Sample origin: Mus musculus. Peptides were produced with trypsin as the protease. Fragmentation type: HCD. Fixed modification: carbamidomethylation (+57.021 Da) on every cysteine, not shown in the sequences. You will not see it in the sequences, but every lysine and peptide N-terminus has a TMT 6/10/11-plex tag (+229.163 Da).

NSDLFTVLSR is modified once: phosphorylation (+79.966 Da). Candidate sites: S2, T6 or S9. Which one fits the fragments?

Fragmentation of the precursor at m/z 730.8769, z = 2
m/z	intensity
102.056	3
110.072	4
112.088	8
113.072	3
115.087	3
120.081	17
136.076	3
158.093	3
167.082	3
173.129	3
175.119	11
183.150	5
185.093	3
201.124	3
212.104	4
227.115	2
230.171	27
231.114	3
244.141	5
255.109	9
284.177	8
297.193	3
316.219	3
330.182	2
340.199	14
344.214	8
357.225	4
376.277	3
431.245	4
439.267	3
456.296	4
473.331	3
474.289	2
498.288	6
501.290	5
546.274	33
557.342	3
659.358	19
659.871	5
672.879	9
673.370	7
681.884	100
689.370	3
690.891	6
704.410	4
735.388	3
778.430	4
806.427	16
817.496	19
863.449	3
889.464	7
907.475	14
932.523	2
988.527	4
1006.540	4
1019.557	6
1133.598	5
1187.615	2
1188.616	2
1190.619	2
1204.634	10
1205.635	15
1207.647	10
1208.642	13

Looking at b6 at 907.475 and b7 at 1006.540, the match is with S9, not with T6. Looking at b3 at 546.274, b4 at 659.358 and b5 at 806.427, the match is with S9, not with S2. The modification is on S9: NSDLFTVLS[+79.9663]R.

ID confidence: very high, 99%
Identified fragments: precursor-H3PO4^2 at 681.884; b3 at 546.274; intact tag at 230.171; b4 at 659.358; y7-H3PO4 at 817.496; immonium F at 120.081; b5 at 806.427; b6 at 907.475; y1 at 175.119; b1 at 344.214; immonium R-NH3 at 112.088; b6-H2O at 889.464; y9-H3PO4 at 1019.557; y2-H3PO4 at 244.141; b7-H2O at 988.527; b2 at 431.245; y3-H3PO4 at 357.225; b7 at 1006.540; y4-H3PO4 at 456.296; a5 at 778.430; y6-H3PO4 at 704.410; a1 at 316.219; y1-NH3 at 158.093; int TV at 201.124; y5-H3PO4 at 557.342; int TV-CO at 173.129; y8-H3PO4 at 932.523